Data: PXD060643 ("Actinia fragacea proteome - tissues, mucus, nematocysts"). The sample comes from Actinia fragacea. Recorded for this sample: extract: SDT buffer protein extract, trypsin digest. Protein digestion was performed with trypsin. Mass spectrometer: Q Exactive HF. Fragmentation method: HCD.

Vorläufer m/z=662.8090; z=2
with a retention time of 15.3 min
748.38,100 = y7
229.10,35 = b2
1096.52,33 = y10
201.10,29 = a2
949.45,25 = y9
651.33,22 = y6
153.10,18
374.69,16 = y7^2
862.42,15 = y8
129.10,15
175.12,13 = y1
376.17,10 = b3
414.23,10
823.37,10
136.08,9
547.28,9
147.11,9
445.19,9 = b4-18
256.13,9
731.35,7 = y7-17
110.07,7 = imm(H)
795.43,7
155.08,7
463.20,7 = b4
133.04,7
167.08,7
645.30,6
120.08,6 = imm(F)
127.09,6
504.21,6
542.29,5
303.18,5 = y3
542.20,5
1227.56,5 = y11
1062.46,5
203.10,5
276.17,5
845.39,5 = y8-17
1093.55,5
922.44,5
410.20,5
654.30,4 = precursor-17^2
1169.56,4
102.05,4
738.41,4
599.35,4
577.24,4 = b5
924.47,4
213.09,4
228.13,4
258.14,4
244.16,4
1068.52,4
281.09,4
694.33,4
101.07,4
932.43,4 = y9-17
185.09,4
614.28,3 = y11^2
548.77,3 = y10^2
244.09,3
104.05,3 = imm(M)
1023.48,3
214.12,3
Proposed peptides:
* PMFSNPPNHGAR, probability 0.99
PTMs: none
Elemental formula: C57H85N19O16S
Backbone bonds with an ion: 8 of 11
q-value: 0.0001
Observed mass: 1323.603 Da